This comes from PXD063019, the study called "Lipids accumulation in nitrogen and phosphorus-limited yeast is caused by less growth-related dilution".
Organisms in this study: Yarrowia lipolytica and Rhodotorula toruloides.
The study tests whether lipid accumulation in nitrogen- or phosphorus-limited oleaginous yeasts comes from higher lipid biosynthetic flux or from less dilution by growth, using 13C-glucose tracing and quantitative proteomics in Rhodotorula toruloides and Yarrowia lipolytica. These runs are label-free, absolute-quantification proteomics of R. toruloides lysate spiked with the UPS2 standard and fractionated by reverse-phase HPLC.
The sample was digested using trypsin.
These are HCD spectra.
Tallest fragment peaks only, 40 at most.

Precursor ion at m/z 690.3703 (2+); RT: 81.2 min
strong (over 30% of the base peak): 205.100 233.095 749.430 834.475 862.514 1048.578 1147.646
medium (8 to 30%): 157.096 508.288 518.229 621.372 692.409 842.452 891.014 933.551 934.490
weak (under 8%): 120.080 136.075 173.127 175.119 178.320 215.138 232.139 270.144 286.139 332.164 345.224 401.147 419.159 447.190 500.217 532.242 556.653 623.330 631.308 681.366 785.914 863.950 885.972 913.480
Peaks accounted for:
- imm Y, 136.08
- y1, 175.12
- a2, 205.10
- y2, 232.14
- b2, 233.10
- int VDA, 286.14
- b3, 332.16
- y3, 345.22
- b4, 447.19
- b5-H2O, 500.22
- y4, 508.29
- b5, 518.23
- y5, 621.37
- b6, 631.31
- precursor-H2O(2+), 681.37
- y6, 692.41
- y7, 749.43
- y8, 862.51
- y9, 933.55
- y10, 1048.58
- y11, 1147.65
Possible peptides: {"TMVDAIGALYLGR": "99%"}
Mods: none; Theoretical neutral mass: 1378.7279 Da; Error: -1.3 ppm; Explained intensity: 73%; Bonds covered: 11 of 12; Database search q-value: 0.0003; Neutral mass: 1378.726 Da; Order not fixed by the main ion series: T1-M2